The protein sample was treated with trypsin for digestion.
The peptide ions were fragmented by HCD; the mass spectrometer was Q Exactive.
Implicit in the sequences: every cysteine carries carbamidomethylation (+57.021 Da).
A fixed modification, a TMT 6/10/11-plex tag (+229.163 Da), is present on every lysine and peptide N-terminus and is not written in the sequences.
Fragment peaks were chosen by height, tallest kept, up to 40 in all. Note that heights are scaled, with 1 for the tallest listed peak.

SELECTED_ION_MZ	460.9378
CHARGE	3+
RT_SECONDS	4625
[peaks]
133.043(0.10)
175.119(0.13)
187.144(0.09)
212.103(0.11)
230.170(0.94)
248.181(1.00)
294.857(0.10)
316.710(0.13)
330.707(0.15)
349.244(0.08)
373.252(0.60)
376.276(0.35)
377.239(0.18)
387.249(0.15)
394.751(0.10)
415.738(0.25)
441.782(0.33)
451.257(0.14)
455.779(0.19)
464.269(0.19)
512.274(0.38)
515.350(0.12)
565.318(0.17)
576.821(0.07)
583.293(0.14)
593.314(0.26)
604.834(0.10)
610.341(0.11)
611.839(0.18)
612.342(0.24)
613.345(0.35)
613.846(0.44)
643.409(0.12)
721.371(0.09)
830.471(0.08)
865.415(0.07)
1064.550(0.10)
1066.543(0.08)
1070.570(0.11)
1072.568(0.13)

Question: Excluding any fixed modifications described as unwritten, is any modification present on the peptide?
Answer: No, none.

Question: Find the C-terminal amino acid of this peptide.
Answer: Lysine (K)

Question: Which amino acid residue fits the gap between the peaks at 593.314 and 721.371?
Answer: The spacing of 128.057 matches glutamine (Q), whose residue mass is 128.059.

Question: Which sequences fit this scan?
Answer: FSEQQRK
How sure: 95%

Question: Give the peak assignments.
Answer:
230.170	intact tag
349.244	a_1+
376.276	y_1+
377.239	b_1+
394.751	y_4++
464.269	b_2+
515.350	y_2-NH3+
565.318	a_3+
593.314	b_3+
643.409	y_3-NH3+
721.371	b_4+